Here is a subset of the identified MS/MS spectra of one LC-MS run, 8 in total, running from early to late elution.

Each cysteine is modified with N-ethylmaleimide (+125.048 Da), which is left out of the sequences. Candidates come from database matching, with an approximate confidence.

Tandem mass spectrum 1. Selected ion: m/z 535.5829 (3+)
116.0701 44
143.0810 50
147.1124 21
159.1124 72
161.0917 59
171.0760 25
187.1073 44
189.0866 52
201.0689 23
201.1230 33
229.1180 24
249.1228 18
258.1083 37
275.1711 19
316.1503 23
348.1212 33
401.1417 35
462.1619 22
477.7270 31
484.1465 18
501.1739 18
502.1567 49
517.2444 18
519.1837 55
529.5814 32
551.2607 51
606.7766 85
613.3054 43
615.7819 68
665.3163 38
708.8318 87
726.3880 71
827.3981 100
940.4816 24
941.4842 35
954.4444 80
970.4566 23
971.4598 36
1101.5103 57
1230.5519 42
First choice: STSVEFCGGTHVQK (confident)
Molecular formula: C68H105N19O24S | Theoretical neutral mass: 1603.7301 Da | Precursor mass error: -2.0 ppm | Bond coverage: 8 of 13
Interpreted peaks: 147.11 is y1; 159.11 is int(SV-CO); 161.09 is a2; 171.08 is b2-H2O; 187.11 is int(SV); 189.09 is b2; 201.12 is int(VE-CO); 229.12 is int(VE); 258.11 is b3-H2O; 275.17 is y2; 316.15 is int(SVE); 477.73 is y8^2; 529.58 is prec-H2O^3; 551.26 is y9^2; 606.78 is y10-H2O^2; 615.78 is y10^2; 665.32 is y11^2; 708.83 is y12^2; 726.39 is y7; 954.44 is y8; 1101.51 is y9; 1230.55 is y10

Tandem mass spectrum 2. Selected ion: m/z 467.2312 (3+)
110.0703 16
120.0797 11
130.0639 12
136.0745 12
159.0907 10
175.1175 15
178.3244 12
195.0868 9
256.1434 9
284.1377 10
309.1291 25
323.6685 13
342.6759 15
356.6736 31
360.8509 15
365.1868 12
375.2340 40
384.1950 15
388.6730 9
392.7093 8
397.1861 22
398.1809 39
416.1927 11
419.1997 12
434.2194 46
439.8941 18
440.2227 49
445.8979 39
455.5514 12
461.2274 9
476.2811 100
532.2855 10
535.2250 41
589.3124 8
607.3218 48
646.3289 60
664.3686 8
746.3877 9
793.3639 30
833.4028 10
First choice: FRDLNM[+15.9949]MTSLR (confident)
Molecular formula: C58H98N18O18S2 | Theoretical neutral mass: 1398.6748 Da | Precursor mass error: -2.2 ppm | Bond coverage: 7 of 10
Interpreted peaks: 120.08 is immonium F; 175.12 is y1; 323.67 is b5^2; 375.23 is y3; 388.67 is b6-NH3^2; 397.19 is b6^2; 419.20 is b3; 445.90 is prec-CH4SO^3; 461.23 is prec-H2O^3; 476.28 is y4; 532.29 is b4; 589.31 is y5-H2O; 607.32 is y5; 646.33 is b5; 793.36 is b6

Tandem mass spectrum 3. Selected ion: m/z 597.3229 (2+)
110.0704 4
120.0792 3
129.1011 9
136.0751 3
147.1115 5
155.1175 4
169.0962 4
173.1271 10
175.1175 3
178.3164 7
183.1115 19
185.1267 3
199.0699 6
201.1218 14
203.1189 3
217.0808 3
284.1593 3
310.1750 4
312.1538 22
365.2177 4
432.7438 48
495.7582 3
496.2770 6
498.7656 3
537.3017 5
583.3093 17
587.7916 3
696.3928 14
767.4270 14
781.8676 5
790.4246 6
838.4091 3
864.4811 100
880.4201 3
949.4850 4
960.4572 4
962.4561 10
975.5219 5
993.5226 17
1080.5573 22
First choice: LSEPALSSVYK (confident)
Molecular formula: C54H88N12O18 | Theoretical neutral mass: 1192.6340 Da | Precursor mass error: -2.3 ppm | Bond coverage: 9 of 10 | Protein: Phosphotransferase family protein (FGENESH: predicted gene_3.579, A0A0K3CCB8) | Protein positions: 169-179 | Organism: Rhodotorula toruloides
Interpreted peaks: 129.10 is y1-H2O; 136.08 is immonium Y; 147.11 is y1; 169.10 is int(PA); 173.13 is a2; 183.11 is b2-H2O; 185.13 is int(AL); 199.07 is int(SE-H2O); 201.12 is b2; 217.08 is int(SE); 310.18 is y2; 312.15 is b3-H2O; 432.74 is y8^2; 496.28 is y4; 583.31 is y5; 696.39 is y6; 767.43 is y7; 864.48 is y8; 975.52 is y9-H2O; 993.52 is y9; 1080.56 is y10

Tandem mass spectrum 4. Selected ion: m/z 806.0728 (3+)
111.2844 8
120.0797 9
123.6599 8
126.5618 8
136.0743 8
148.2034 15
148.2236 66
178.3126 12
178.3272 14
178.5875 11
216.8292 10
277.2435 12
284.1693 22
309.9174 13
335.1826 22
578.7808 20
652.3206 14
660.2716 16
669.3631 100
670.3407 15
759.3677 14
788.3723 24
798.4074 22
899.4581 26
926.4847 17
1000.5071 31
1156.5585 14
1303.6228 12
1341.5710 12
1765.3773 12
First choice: LRQDTAQIDDFLTTEPAPASAR (probable)
Molecular formula: C103H166N30O37 | Theoretical neutral mass: 2415.2030 Da | Precursor mass error: -2.7 ppm | Bond coverage: 6 of 21
Interpreted peaks: 120.08 is immonium F; 335.18 is y7^2; 578.78 is b10^2; 652.32 is b11^2; 669.36 is y7; 798.41 is y8; 899.46 is y9; 1000.51 is y10; 1156.56 is b10; 1303.62 is b11

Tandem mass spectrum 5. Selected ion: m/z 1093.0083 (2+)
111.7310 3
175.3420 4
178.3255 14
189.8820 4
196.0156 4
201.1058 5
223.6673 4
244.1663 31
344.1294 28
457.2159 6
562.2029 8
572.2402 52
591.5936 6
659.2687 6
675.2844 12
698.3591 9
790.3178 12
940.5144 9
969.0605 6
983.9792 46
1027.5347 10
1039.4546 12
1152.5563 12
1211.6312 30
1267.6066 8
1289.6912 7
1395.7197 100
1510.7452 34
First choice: MSPMDIDPSPSSPNSGIDIPK (probable)
Molecular formula: C92H149N23O34S2 | Theoretical neutral mass: 2184.0079 Da | Precursor mass error: -2.7 ppm | Bond coverage: 7 of 20 | Protein: BY PROTMAP: gi|472587165|gb|EMS24664.1| zinc metalloprotease [Rhodosporidium toruloides NP11] gi|647394648|emb|CDR35881.1| RHTO0S01e09296g1_1 [Rhodosporidium toruloides] (FGENESH: predicted gene_2.470, A0A0K3CA83) | Protein positions: 1-21 | Organism: Rhodotorula toruloides
Interpreted peaks: 244.17 is y2; 344.13 is int(PMD); 457.22 is int(PMDI); 562.20 is b5; 572.24 is int(PMDID); 675.28 is b6; 698.36 is y14^2; 790.32 is b7; 940.51 is y9; 983.98 is y19^2; 1211.63 is y12; 1395.72 is y14; 1510.75 is y15

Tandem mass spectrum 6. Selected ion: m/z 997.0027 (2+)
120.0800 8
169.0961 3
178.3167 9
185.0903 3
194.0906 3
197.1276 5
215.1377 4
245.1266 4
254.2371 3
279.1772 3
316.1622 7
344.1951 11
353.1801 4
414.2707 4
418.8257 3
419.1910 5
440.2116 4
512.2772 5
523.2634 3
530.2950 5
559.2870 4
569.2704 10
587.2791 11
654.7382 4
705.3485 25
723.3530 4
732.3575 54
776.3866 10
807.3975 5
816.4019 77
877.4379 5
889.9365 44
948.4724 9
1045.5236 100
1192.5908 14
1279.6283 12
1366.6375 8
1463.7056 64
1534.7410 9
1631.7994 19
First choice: ITFPAPSSFPATAPSTSTGR (confident)
Molecular formula: C89H137N23O29 | Theoretical neutral mass: 1991.9953 Da | Precursor mass error: -2.2 ppm | Bond coverage: 11 of 19
Interpreted peaks: 120.08 is immonium F; 169.10 is int(PA); 185.09 is int(PS); 197.13 is b2-H2O; 215.14 is b2; 245.13 is int(FP); 316.16 is y3-NH3; 344.20 is b3-H2O; 353.18 is int(PAPS); 419.19 is int(PSSF); 440.21 is int(PAPSS); 523.26 is y11^2; 530.30 is b5; 587.28 is int(PAPSSF); 705.35 is y7; 723.35 is y15-H2O^2; 732.36 is y15^2; 776.39 is y8; 807.40 is y17-H2O^2; 816.40 is y17^2; 877.44 is y9; 889.94 is y18^2; 948.47 is b9; 1045.52 is b10; 1192.59 is y12; 1279.63 is y13; 1463.71 is y15; 1534.74 is y16; 1631.80 is y17

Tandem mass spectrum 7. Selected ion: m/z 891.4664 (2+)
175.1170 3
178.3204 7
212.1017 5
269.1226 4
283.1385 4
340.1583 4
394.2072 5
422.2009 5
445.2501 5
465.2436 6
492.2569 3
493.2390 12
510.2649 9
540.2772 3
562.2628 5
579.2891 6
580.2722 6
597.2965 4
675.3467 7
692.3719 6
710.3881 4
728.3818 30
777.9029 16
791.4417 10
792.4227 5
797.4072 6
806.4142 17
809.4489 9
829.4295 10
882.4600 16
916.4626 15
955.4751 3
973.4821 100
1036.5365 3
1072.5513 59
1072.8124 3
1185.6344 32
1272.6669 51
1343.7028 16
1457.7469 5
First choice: GLGPNASLVGSTPWGGGVR (confident)
Molecular formula: C78H124N24O24 | Theoretical neutral mass: 1780.9220 Da | Precursor mass error: -2.1 ppm | Bond coverage: 13 of 18 | Protein: Extracellular metalloproteinase (FGENESH: predicted gene_2.342, A0A0K3C9K7) | Protein positions: 821-839 | Organism: Rhodotorula toruloides
Interpreted peaks: 175.12 is y1; 212.10 is int(PN); 269.12 is int(GPN); 283.14 is int(PNA); 340.16 is int(GPNA); 422.20 is b5-NH3; 445.25 is y5; 492.26 is b6-H2O; 493.24 is b6-NH3; 510.26 is b6; 579.29 is b7-H2O; 580.27 is b7-NH3; 597.30 is b7; 692.37 is b8-H2O; 710.39 is b8; 728.38 is y7; 777.90 is y16^2; 791.44 is b9-H2O; 792.42 is b9-NH3; 797.41 is y17-H2O^2; 806.41 is y17^2; 809.45 is b9; 829.43 is y8; 882.46 is prec-H2O^2; 916.46 is y9; 955.48 is y10-H2O; 973.48 is y10; 1036.54 is b12-H2O; 1072.55 is y11; 1185.63 is y12; 1272.67 is y13; 1343.70 is y14; 1457.75 is y15

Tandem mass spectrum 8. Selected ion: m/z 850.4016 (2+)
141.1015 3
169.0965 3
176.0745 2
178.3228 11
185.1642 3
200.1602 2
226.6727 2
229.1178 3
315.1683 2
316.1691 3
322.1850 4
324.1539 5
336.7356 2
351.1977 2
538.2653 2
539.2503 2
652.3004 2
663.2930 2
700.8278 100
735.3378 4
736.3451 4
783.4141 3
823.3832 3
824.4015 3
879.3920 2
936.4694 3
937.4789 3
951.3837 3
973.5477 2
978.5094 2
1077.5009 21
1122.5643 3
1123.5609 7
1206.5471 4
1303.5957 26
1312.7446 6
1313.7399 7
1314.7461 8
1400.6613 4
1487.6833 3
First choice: IDAPPEPCTLSEFR (confident)
Molecular formula: C75H114N18O25S | Theoretical neutral mass: 1698.7923 Da | Precursor mass error: -2.2 ppm | Bond coverage: 7 of 13
Interpreted peaks: 141.10 is int(AP-CO); 169.10 is int(AP); 229.12 is b2; 322.19 is y2; 324.15 is int(PPE); 538.27 is y4; 539.25 is y8^2; 652.30 is y10^2; 700.83 is y11^2; 736.35 is y12^2; 1077.50 is y8; 1206.55 is y9; 1303.60 is y10; 1400.66 is y11

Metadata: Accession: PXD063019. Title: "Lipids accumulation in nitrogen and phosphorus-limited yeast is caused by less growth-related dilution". Species in the dataset: Yarrowia lipolytica and Rhodotorula toruloides. Sample details: strain: IFO0880; material: cells; method: label-free data-dependent acquisition, Orbitrap Fusion Lumos. Protease: trypsin. The fragmentation method was HCD.